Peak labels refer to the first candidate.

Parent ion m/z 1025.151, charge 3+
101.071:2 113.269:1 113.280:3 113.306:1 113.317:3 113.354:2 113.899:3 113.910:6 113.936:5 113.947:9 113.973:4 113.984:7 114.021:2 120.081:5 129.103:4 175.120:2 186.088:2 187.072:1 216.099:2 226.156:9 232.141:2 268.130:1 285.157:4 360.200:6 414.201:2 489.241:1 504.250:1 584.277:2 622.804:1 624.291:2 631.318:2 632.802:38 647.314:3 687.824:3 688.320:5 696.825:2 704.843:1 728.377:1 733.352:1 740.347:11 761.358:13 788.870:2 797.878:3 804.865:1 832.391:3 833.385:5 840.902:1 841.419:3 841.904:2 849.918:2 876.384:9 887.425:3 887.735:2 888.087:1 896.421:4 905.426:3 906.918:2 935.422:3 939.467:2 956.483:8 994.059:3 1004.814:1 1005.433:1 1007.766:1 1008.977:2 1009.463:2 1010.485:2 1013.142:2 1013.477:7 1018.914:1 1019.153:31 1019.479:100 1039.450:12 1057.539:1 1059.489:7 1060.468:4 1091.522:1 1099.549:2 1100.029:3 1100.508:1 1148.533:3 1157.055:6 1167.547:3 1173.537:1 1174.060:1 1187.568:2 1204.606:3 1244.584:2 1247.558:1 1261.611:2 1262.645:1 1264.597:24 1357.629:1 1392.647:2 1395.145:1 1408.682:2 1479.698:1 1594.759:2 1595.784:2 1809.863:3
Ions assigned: 175.120 (y1), 232.141 (y2), 360.200 (y3), 489.241 (y4), 647.314 (y6), 761.358 (y7), 876.384 (y8), 1039.450 (y9), 1167.547 (y10), 584.277 (y10++), 1264.597 (y11), 632.802 (y11++), 1392.647 (y12), 696.825 (y12++), 1479.698 (y13), 740.347 (y13++), 804.865 (y14++), 833.385 (y15++), 906.918 (y16++), 935.422 (y17++), 1059.489 (y19++), 1173.537 (y21++), 1395.145 (y25++), 186.088 (b2), 285.157 (b3), 414.201 (b4), 728.377 (b7), 956.483 (b9), 1057.539 (b10), 1204.606 (b11), 1261.611 (b12), 631.318 (b12++), 1408.682 (b13), 704.843 (b13++), 733.352 (b14++), 1594.759 (b15), 797.878 (b15++), 1809.863 (b17), 905.426 (b17++), 1099.549 (b20++), 1157.055 (b21++), 1357.629 (b25++), 1247.558 (y11-NH3), 624.291 (y11-NH3++), 687.824 (y12-H2O++), 688.320 (y12-NH3++), 268.130 (b3-NH3), 939.467 (b9-NH3), 1187.568 (b11-NH3), 1244.584 (b12-NH3), 622.804 (b12-NH3++), 788.870 (b15-H2O++), 832.391 (b16-H2O++), 896.421 (b17-H2O++), 1008.977 (b19-H2O++), 1148.533 (b21-NH3++), 101.071 (a1), 1019.153 (precursor-H2O+++), 1019.479 (precursor-NH3+++), 187.072 (int(GE)), 216.099 (int(SQ)), 226.156 (int(PK)), 504.250 (int(PKYD)), 120.081 (immonium F)
Candidate: QGVEASRLDTFGFGESQPKYDNGTEQGR
ID confidence: confident
Alternatives: none close
PTMs: none | Molecular formula: C130H197N39O48 | Theoretical neutral mass: 3072.4173 Da | Backbone bonds with an ion: 22 of 27 | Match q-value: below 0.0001 | Observed mass: 3072.431 Da

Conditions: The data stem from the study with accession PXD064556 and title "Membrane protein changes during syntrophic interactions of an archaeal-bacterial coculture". Species in the dataset: Nitratidesulfovibrio vulgaris str. Hildenborough and Methanococcus maripaludis S2. Protein digestion was performed with trypsin. Fragmentation was carried out by HCD, with Orbitrap Exploris 480 as the instrument.